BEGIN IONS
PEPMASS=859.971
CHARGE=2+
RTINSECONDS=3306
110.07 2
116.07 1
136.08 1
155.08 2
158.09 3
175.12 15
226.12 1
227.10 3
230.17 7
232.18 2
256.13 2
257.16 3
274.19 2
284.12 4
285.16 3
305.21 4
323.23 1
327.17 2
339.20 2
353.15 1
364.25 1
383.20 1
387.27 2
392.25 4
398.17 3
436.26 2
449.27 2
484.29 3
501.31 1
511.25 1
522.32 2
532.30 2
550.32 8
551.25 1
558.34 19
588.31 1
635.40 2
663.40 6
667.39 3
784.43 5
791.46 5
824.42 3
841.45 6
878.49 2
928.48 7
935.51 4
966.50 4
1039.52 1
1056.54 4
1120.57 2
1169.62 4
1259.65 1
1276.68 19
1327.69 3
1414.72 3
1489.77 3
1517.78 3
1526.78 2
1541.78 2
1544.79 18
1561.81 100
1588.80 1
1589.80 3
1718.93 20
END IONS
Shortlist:
1. [TMTpro]-SGTIQSGPEGNLVR: 0.99
Monoisotopic mass: 1717.9284 Da | Explained intensity: 44% | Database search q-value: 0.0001 | From protein: Volume-regulated anion channel subunit LRRC8C (Lrrc8c, Q8R502) | Observed mass: 1717.927 Da | Residues whose order the peaks leave open: P8-E9
Identified fragments: {"175.12": "y1 +R", "274.19": "y2 +V", "387.27": "y3 +L", "501.31": "y4 +N", "558.34": "y5 +G", "784.43": "y7 +PE", "841.45": "y8 +G", "928.48": "y9 +S", "1056.54": "y10 +Q", "1169.62": "y11 +I", "1327.69": "y13 +GT", "392.25": "b1 +[TMTpro]-S", "449.27": "b2 +G", "550.32": "b3 +T", "663.40": "b4 +I", "791.46": "b5 +Q", "878.49": "b6 +S", "935.51": "b7 +G", "158.09": "y1-NH3", "257.16": "y2-NH3", "484.29": "y4-NH3", "824.42": "y8-NH3", "1039.52": "y10-NH3", "532.30": "b3-H2O", "364.25": "a1", "522.32": "a3", "635.40": "a4", "1718.93": "parent", "284.12": "internal-GPE", "285.16": "internal-GNL", "398.17": "internal-PEGN", "511.25": "internal-PEGNL", "305.21": "whole tag"}

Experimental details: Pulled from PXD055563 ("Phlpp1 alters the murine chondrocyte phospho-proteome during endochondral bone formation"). Species sampled: Mus musculus. Recorded for this sample: material: chondrocytes; extract: total protein (unenriched); fraction: 08. Enzyme: trypsin. For these measurements the instrument was Orbitrap Fusion Lumos.